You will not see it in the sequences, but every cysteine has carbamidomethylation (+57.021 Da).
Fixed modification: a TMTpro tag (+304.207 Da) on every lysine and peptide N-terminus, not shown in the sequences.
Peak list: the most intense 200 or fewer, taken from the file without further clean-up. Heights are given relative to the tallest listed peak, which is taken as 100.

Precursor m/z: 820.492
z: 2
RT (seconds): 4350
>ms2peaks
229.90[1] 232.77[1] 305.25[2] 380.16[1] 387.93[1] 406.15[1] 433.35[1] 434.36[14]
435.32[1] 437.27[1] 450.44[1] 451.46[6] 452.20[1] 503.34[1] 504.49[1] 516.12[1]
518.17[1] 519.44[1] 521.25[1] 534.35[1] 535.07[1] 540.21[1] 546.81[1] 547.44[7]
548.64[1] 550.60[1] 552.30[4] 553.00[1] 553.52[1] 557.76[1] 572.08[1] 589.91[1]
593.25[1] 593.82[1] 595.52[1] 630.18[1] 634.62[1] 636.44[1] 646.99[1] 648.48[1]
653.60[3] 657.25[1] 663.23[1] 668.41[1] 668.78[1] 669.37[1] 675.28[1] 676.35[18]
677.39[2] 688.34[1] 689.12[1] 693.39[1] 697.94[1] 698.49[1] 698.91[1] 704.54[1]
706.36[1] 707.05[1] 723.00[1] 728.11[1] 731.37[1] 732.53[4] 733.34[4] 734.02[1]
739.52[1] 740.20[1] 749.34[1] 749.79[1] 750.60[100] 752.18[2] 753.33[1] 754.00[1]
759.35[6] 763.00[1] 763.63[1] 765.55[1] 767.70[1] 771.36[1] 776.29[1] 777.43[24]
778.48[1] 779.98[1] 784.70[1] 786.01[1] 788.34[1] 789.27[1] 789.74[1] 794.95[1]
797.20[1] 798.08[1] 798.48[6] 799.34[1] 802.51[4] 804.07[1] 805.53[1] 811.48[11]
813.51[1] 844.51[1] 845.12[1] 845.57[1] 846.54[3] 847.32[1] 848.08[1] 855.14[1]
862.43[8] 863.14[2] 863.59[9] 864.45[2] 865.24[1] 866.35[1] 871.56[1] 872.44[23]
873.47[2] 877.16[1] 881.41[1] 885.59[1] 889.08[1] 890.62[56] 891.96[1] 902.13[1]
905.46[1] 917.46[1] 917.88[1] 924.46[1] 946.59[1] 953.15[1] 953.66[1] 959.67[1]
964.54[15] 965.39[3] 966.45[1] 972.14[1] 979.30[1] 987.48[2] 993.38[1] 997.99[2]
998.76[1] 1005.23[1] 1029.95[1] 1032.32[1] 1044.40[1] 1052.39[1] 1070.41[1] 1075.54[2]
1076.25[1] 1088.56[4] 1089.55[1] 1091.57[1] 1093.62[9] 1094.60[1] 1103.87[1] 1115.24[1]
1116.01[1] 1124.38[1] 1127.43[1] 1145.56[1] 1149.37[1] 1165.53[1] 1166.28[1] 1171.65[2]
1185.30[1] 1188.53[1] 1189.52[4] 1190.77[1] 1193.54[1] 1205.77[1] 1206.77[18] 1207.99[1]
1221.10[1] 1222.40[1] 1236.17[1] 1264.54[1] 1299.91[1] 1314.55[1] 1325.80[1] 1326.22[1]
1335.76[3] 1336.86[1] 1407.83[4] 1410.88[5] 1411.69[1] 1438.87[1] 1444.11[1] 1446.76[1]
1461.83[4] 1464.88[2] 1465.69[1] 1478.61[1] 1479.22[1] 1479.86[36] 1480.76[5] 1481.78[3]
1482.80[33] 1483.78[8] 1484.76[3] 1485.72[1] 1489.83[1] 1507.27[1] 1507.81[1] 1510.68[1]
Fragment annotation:
ion	m/z
y4	750.60
b5	890.62
b4	777.43
b5-H2O	872.44
b3	676.35
y8	1206.77
y6	964.54
b1	434.36
parent-H2O 2+	811.48
y7	1093.62
y5	863.59
b4-H2O	759.35
y1	451.46
y2	552.30
y4-H2O	732.53
b7	1088.56
y5-NH3	846.54
y6 isotope	965.39
y3	653.60
b5-H2O isotope	873.47
b6	987.48
b8-H2O	1171.65
b3 isotope	677.39
y5 isotope	864.45
b7 isotope	1089.55
y7 isotope	1094.60
b4 isotope	778.48
b1 isotope	435.32
Best candidate: ELETLPTTK
Confidence: 0.99
Cleavages seen: 8 of 8

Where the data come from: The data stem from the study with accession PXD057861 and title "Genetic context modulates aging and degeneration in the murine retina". The sample under study is from Mus musculus. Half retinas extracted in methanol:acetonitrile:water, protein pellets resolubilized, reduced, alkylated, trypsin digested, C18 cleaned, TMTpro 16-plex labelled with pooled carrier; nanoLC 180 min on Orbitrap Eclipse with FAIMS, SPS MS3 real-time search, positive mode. Conditions of this sample: material: retina; mixed conditions: nine mouse strains at 4, 12 and 18 months, both sexes, plus pooled carrier channel. Protein digestion was performed with trypsin. Tandem mass spectra were obtained on Orbitrap Eclipse by means of CID fragmentation. Fragment masses are of low resolution, good to about 0.5 m/z.